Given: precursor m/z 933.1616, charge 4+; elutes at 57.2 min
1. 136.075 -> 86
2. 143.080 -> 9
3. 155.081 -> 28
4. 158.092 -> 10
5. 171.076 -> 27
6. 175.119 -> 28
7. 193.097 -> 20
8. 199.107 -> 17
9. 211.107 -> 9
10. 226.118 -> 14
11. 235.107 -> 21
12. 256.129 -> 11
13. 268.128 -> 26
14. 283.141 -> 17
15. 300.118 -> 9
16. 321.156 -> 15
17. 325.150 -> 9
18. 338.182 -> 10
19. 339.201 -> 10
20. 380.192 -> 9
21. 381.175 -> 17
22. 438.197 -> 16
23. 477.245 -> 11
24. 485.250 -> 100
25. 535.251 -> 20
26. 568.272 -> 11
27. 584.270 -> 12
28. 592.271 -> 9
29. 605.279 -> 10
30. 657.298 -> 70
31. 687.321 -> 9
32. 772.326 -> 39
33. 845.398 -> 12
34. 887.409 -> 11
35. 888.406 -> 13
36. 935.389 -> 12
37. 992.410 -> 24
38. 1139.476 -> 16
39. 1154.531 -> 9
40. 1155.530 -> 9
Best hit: GPQGHQGPAGPP[+15.9949]GP[+15.9949]PGP[+15.9949]P[+15.9949]GPPGVSGGGYDFGYDGDFYR
How sure: 5%
Alternatives: GPQGHQGPAGP[+15.9949]PGPP[+15.9949]GP[+15.9949]P[+15.9949]GPPGVSGGGYDFGYDGDFYR (5%); GPQGHQGPAGP[+15.9949]PGP[+15.9949]P[+15.9949]GPP[+15.9949]GPPGVSGGGYDFGYDGDFYR (5%); GPQGHQGPAGP[+15.9949]PGP[+15.9949]PGPP[+15.9949]GPP[+15.9949]GVSGGGYDFGYDGDFYR (5%)
Too few site-determining ions to place the modification firmly.
Assignments (first sequence):
1. 136.075 -> 86 <Imm-Y>
2. 143.080 -> 9 <internal P[+15.9949]G-CO>
3. 155.081 -> 28 <b2>
4. 158.092 -> 10 <y1-NH3>
5. 171.076 -> 27 <internal P[+15.9949]G>
6. 175.119 -> 28 <y1>
7. 193.097 -> 20 <?>
8. 199.107 -> 17 <?>
9. 211.107 -> 9 <internal PP[+15.9949]>
10. 226.118 -> 14 <internal PQ>
11. 235.107 -> 21 <?>
12. 256.129 -> 11 <?>
13. 268.128 -> 26 <internal GPP[+15.9949]>
14. 283.141 -> 17 <b3>
15. 300.118 -> 9 <?>
16. 321.156 -> 15 <y2-NH3>
17. 325.150 -> 9 <internal GPP[+15.9949]G>
18. 338.182 -> 10 <y2>
19. 339.201 -> 10 <?>
20. 380.192 -> 9 <?>
21. 381.175 -> 17 <internal PP[+15.9949]GP[+15.9949]>
22. 438.197 -> 16 <internal P[+15.9949]GP[+15.9949]PG>
23. 477.245 -> 11 <?>
24. 485.250 -> 100 <y3>
25. 535.251 -> 20 <internal PP[+15.9949]GP[+15.9949]PG>
26. 568.272 -> 11 <?>
27. 584.270 -> 12 <?>
28. 592.271 -> 9 <?>
29. 605.279 -> 10 <b6>
30. 657.298 -> 70 <y5>
31. 687.321 -> 9 <?>
32. 772.326 -> 39 <y6>
33. 845.398 -> 12 <?>
34. 887.409 -> 11 <b10>
35. 888.406 -> 13 <?>
36. 935.389 -> 12 <y7>
37. 992.410 -> 24 <y8>
38. 1139.476 -> 16 <y9>
39. 1154.531 -> 9 <b13>
40. 1155.530 -> 9 <b13 iso1>

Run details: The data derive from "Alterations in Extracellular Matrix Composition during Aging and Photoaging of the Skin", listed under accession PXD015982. Biological source: Homo sapiens. Sample conditions: material: skin, hip; extract: insoluble ECM fraction (CNBr digest). Protease used: trypsin. Recorded on LTQ Orbitrap Velos.